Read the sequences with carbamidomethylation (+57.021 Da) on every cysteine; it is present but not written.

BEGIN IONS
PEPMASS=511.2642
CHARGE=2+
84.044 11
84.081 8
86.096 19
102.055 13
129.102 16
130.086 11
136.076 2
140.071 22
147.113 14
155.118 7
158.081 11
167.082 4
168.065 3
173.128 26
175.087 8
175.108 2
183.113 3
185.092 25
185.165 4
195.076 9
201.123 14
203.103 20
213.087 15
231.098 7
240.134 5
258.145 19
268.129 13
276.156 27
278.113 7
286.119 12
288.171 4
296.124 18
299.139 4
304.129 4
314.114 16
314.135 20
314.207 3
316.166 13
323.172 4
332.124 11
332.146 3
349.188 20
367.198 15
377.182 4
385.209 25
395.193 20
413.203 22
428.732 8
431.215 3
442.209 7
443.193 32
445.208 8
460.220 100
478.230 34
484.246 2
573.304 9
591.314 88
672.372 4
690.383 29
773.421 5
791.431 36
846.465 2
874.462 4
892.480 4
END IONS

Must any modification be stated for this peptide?
Yes, record oxidation on W6.

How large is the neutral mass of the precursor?
Taking the proton mass 1.00728 off the m/z and then multiplying by 2 gives 1020.514 Da.

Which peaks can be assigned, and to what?
mz,ion
84.044,E-H2O immonium
84.081,K-NH3 immonium
86.096,L/I immonium
102.055,a1
129.102,y1-H2O
130.086,y1-NH3
147.113,y1
173.128,TV-CO internal
183.113,TV-H2O internal
201.123,TV internal
203.103,a2
213.087,b2-H2O
231.098,b2
258.145,y2-H2O
276.156,y2
288.171,IW(+15.99)-CO internal
304.129,W(+15.99)E-CO internal
314.114,W(+15.99)E-H2O internal
314.135,b3-H2O
314.207,TVI internal
316.166,IW(+15.99) internal
332.124,W(+15.99)E internal
332.146,b3
413.203,b4-H2O
431.215,b4
445.208,IW(+15.99)E internal
460.220,y3-H2O
478.230,y3
573.304,y4-H2O
591.314,y4
672.372,y5-H2O
690.383,y5
773.421,y6-H2O
791.431,y6
874.462,y7-H2O
892.480,y7

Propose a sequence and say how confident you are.
1. ETTVIW(+15.99)EK | very high